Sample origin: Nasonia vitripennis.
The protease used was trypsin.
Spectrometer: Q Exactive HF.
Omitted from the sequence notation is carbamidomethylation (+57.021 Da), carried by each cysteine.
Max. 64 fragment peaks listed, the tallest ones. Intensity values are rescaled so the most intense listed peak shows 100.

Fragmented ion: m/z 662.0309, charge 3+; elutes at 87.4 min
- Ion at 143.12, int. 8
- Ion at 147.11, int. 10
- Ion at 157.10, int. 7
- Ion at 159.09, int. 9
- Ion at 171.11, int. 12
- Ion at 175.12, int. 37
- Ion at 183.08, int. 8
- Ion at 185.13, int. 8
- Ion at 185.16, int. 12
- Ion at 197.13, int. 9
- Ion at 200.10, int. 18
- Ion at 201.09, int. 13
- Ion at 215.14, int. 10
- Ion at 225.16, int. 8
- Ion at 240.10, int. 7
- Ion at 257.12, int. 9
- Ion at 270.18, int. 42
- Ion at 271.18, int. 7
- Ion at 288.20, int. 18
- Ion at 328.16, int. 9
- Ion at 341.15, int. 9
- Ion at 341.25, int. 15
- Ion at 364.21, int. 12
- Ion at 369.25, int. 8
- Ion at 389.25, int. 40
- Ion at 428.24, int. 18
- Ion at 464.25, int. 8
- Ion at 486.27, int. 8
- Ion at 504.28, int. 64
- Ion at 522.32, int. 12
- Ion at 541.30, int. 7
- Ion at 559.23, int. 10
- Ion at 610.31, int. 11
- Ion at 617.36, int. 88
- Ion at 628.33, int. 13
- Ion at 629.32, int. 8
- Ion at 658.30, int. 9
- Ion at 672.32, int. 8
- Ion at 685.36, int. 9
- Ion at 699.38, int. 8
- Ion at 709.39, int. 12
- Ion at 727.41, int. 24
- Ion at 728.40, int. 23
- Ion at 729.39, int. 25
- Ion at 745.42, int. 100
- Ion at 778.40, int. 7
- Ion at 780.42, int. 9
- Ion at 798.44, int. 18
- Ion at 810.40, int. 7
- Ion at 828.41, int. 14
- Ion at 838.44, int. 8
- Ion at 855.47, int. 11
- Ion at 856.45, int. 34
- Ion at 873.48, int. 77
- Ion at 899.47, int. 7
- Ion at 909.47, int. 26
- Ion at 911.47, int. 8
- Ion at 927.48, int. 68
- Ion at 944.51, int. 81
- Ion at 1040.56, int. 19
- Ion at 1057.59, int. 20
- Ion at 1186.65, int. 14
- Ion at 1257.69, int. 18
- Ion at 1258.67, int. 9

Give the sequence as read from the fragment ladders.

The neutral mass of the precursor (m/z 662.0309, 3+) is 1983.071 Da.

Start at 19.018 (water plus a proton) and follow the y series from the C-terminus:
y1 175.12: +156.10 = R
y2 288.20: +113.08 = L/I
y3 389.25: +101.05 = T
y4 504.28: +115.03 = D
y5 617.36: +113.08 = L/I
y6 745.42: +128.06 = Q
y7 873.48: +128.06 = Q
y8 944.51: +71.03 = A
y9 1057.59: +113.08 = L/I
y10 1186.65: +129.06 = E
y11 1257.69: +71.04 = A
MH+ minus the last y ion: 726.39 = residues left unassigned

From the N-terminus, the b series, with one proton (1.007) as its origin:
b(n) 157.10: +156.09 = a gap that fits R, or G + V (order open)
b(n) 270.18: +113.08 = L/I
b(n) 369.25: +99.07 = V
b(n) 541.30: +172.05 = a gap that fits D + G (order open)
b(n) 628.33: +87.03 = S
b(n) 727.41: +99.08 = V
b(n) 798.44: +71.03 = A
b(n) 927.48: +129.04 = E
b(n) 1040.56: +113.08 = L/I

Together the steps give [156.09 Da]LV[172.05 Da]SVAELAQQLDTLR, with each open stretch written as its mass. Leu and Ile weigh the same, so both are written L.

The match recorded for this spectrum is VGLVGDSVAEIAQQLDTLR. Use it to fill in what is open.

The gap of 156.09 is VG, calculated 156.090.
The gap of 172.05 is GD, calculated 172.048.
Total: 1983.064 Da calculated, 1983.071 Da from the precursor.

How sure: 99%
Interpreted peaks: 143.12: internal GL-CO; 157.10: b2; 171.11: internal GL; 175.12: y1; 183.08: internal AE-H2O; 185.13: internal IA; 197.13: internal TL-H2O; 200.10: internal AQ; 201.09: internal AE; 215.14: internal TL; 257.12: internal QQ; 270.18: b3; 288.20: y2; 328.16: internal AQQ; 341.25: a4; 364.21: y6-H2O++; 369.25: b4; 389.25: y3; 428.24: y7-H2O++; 464.25: y8-NH3++; 486.27: y4-H2O; 504.28: y4; 541.30: b6; 610.31: b7-H2O; 617.36: y5; 628.33: b7; 709.39: b8-H2O; 727.41: b8; 728.40: y6-NH3; 745.42: y6; 780.42: b9-H2O; 798.44: b9; 855.47: y7-H2O; 856.45: y7-NH3; 873.48: y7; 909.47: b10-H2O; 927.48: b10; 944.51: y8; 1040.56: b11; 1057.59: y9; 1186.65: y10; 1257.69: y11